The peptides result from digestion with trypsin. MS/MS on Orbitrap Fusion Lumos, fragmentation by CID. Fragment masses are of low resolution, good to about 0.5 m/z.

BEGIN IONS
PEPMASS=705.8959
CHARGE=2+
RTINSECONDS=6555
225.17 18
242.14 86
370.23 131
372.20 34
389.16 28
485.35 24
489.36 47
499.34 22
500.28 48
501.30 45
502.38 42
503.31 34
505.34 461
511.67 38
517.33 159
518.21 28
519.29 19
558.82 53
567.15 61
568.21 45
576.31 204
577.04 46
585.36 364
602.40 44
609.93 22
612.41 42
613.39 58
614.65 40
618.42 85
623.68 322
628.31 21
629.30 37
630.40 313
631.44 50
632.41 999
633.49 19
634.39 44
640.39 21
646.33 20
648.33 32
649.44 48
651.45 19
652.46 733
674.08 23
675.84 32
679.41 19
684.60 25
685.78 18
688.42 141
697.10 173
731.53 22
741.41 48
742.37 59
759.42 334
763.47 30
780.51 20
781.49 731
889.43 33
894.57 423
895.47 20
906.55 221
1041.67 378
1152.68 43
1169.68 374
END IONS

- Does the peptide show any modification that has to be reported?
  Yes, report a TMT 6/10/11-plex tag on K8.

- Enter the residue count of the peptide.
  Number of residues: 9.

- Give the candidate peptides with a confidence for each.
  - LQQFLEFK(tmt)E - almost certain

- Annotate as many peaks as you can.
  [(505.34, "y2+"), (652.46, "y3+"), (781.49, "y4+"), (894.57, "y5+"), (1041.67, "y6+"), (1169.68, "y7+"), (585.36, "y7++"), (649.44, "y8++"), (242.14, "b2+"), (370.23, "b3+"), (517.33, "b4+"), (630.40, "b5+"), (759.42, "b6+"), (906.55, "b7+"), (632.41, "b8++"), (634.39, "y3-H2O+"), (763.47, "y4-H2O+"), (1152.68, "y7-NH3+"), (576.31, "y7-H2O++"), (225.17, "b2-NH3+"), (499.34, "b4-H2O+"), (500.28, "b4-NH3+"), (612.41, "b5-H2O+"), (613.39, "b5-NH3+"), (741.41, "b6-H2O+"), (742.37, "b6-NH3+"), (889.43, "b7-NH3+"), (489.36, "a4+"), (602.40, "a5+"), (731.53, "a6+"), (697.10, "precursor-H2O++"), (518.21, "b4+ isotope"), (631.44, "b5+ isotope"), (895.47, "y5+ isotope")]

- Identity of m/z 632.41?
  What appears at m/z 632.41 is b8++, namely the first 8 residues (LQQFLEFK), charge 2+.